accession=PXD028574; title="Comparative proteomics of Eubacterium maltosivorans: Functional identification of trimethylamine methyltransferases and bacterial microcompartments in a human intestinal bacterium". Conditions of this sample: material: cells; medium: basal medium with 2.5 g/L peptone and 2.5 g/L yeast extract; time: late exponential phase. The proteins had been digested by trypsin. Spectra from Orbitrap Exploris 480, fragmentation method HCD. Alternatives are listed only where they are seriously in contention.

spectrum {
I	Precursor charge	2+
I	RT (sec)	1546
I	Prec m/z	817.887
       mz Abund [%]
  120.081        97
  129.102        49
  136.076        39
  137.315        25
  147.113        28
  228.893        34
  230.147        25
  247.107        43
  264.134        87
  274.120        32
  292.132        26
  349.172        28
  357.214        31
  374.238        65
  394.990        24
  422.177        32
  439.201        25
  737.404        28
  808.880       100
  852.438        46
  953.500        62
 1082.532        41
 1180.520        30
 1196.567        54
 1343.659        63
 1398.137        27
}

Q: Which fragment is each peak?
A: y1 = 147.113; y3 = 374.238; y7 = 852.438; y8 = 953.500; y9 = 1082.532; y10 = 1196.567; y11 = 1343.659; b2 = 292.132; b3 = 439.201; y1-H2O = 129.102; y3-NH3 = 357.214; b2-H2O = 274.120; b3-NH3 = 422.177; a2 = 264.134; prec-H2O++ = 808.880; imm. F = 120.081; imm. Y = 136.076

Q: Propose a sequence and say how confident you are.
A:
#1 QYFNETDYTVNLK (prob. 0.99)

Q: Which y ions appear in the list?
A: y1, y3, y7, y8, y9, y10 and y11.

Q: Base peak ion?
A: m/z: 808.880 | Ion: prec-H2O++ | Description: the whole peptide after loss of water

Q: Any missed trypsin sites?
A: Missed sites: 0.

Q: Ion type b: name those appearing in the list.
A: b2 and b3.